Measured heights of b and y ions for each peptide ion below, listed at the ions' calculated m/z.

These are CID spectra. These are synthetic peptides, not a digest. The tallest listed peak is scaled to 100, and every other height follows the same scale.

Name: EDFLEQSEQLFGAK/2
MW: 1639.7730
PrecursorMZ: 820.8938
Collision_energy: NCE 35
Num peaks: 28
245.077 3 b2
275.171 19 y3
392.145 16 b3
422.240 29 y4
440.232 1 y8++
504.261 3 y9++
505.229 14 b4
535.324 23 y5
568.783 5 y10++
625.325 15 y11++
634.272 35 b5
663.382 39 y6
698.859 43 y12++
756.372 4 y13++
762.330 25 b6
792.425 46 y7
849.362 14 b7
879.457 87 y8
978.405 16 b8
1007.516 100 y9
1106.464 8 b9
1136.558 86 y10
1219.548 18 b10
1249.642 19 y11
1366.616 24 b11
1396.711 1 y12
1423.638 5 b12
1494.675 10 b13

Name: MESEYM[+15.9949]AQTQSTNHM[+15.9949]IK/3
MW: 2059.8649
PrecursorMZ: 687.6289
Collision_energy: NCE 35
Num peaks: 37
204.120 1 y3++
260.197 1 y2
261.090 8 b2
272.649 1 y4++
329.671 1 y5++
348.122 1 b3
380.195 1 y6++
407.232 1 y3
477.165 1 b4
538.264 2 y9++
544.291 1 y4
602.293 1 y10++
637.812 3 y11++
640.228 1 b5
658.334 1 y5
711.329 6 y12++
759.382 1 y6
787.264 1 b6
792.861 17 y13++
827.827 1 b14++
846.414 2 y7
857.382 9 y14++
858.301 3 b7
900.898 100 y15++
901.345 100 b15++
957.887 2 b16++
965.419 18 y16++
974.472 1 y8
986.359 1 b8
1075.520 1 y9
1087.407 1 b9
1203.579 1 y10
1215.466 1 b10
1274.616 1 y11
1302.498 1 b11
1517.588 1 b13
1654.647 1 b14

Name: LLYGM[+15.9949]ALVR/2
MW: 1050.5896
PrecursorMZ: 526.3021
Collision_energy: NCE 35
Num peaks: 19
175.119 3 y1
227.175 23 b2
274.187 13 y2
303.176 1 y5++
331.686 1 y6++
387.271 4 y3
390.239 6 b3
413.218 76 y7++
447.260 2 b4
458.309 7 y4
469.760 11 y8++
594.296 3 b5
605.344 7 y5
662.365 32 y6
665.333 3 b6
778.417 11 b7
825.429 100 y7
877.485 5 b8
938.513 2 y8

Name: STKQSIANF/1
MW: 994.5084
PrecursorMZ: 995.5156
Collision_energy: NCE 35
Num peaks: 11
280.129 1 y2
317.182 6 b3
445.241 27 b4
464.250 11 y4
532.273 21 b5
645.357 100 b6
679.341 26 y6
716.394 82 b7
807.436 56 y7
830.437 96 b8
908.484 3 y8

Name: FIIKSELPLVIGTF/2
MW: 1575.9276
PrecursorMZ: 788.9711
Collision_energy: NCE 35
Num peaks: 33
261.160 3 b2
267.134 4 y2
324.155 8 y3
374.244 3 b3
416.252 1 b7++
437.239 20 y4
464.779 1 b8++
502.339 4 b4
521.321 2 b9++
536.308 8 y5
570.855 19 b10++
589.371 2 b5
602.353 1 y11++
627.397 11 b11++
655.908 19 b12++
658.895 7 y12++
706.432 55 b13++
715.437 1 y13++
718.413 12 b6
746.445 82 y7
831.497 100 b7
859.529 12 y8
928.550 2 b8
988.571 1 y9
1041.634 18 b9
1075.603 8 y10
1140.703 79 b10
1203.698 4 y11
1253.787 39 b11
1310.808 8 b12
1316.782 2 y12
1411.856 1 b13
1429.866 1 y13

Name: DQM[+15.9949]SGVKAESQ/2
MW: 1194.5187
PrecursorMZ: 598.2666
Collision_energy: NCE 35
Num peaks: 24
234.108 39 y2
244.093 30 b2
331.179 2 y6++
363.151 6 y3
391.128 18 b3
403.206 3 y8++
417.195 5 b8++
434.188 17 y4
476.724 22 y9++
478.160 14 b4
525.232 46 b10++
535.182 18 b5
540.753 72 y10++
562.283 100 y5
634.250 49 b6
661.352 15 y6
718.373 32 y7
762.345 10 b7
805.405 49 y8
833.382 14 b8
952.440 41 y9
962.425 83 b9
1049.457 61 b10
1080.499 1 y10

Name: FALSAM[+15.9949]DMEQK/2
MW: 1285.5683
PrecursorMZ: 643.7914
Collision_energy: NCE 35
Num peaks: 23
219.113 16 b2
275.171 5 y2
332.197 9 b3
399.162 1 y6++
404.214 7 y3
419.229 8 b4
434.681 2 y7++
478.197 3 y8++
490.266 5 b5
534.739 100 y9++
535.254 100 y4
570.257 7 y10++
637.301 2 b6
650.281 9 y5
752.328 7 b7
797.317 26 y6
868.354 33 y7
883.369 7 b8
955.386 76 y8
1012.411 8 b9
1068.470 25 y9
1139.507 2 y10
1140.470 9 b10

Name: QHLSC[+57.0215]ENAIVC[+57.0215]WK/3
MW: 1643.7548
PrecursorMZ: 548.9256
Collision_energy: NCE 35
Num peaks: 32
190.108 1 b3++
247.115 1 y3++
266.125 1 b2
296.649 5 y4++
333.192 3 y2
353.191 13 y5++
378.161 3 b6++
379.209 2 b3
388.710 3 y6++
435.182 20 b7++
445.731 3 y7++
466.241 1 b4
470.701 49 b8++
493.223 27 y3
510.253 9 y8++
527.243 73 b9++
576.777 10 b10++
590.268 1 y9++
592.291 100 y4
626.271 2 b5
633.784 2 y10++
656.792 3 b11++
690.326 1 y11++
705.375 47 y5
749.832 5 b12++
755.314 4 b6
776.412 11 y6
869.357 2 b7
890.455 3 y7
940.394 16 b8
1019.498 1 y8
1053.478 2 b9

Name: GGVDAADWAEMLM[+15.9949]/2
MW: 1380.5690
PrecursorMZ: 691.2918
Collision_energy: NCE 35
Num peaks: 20
214.119 2 b3
279.137 22 y2
329.146 11 b4
400.183 9 b5
410.178 44 y3
471.220 44 b6
539.220 47 y4
586.247 45 b7
610.258 100 y5
772.326 82 b8
796.337 39 y6
843.363 55 b9
911.364 86 y7
972.406 70 b10
982.401 20 y8
1053.438 17 y9
1103.446 28 b11
1168.465 9 y10
1216.530 85 b12
1267.533 1 y11

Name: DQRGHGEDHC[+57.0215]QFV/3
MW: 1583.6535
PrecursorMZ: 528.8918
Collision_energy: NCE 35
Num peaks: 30
229.111 1 b4++
244.093 1 b2
265.155 12 y2
297.641 6 b5++
326.152 1 b6++
345.655 1 y5++
390.673 3 b7++
393.213 2 y3
400.194 1 b3
448.186 3 b8++
457.215 1 b4
496.201 6 y8++
516.716 18 b9++
553.244 3 y4
593.241 1 y10++
594.274 5 b5
596.731 16 b10++
660.760 100 b11++
671.291 2 y11++
690.303 3 y5
734.295 80 b12++
735.321 16 y12++
780.338 1 b7
805.330 1 y6
895.365 3 b8
934.372 1 y7
991.394 2 y8
1032.424 1 b9
1192.455 1 b10
1320.513 1 b11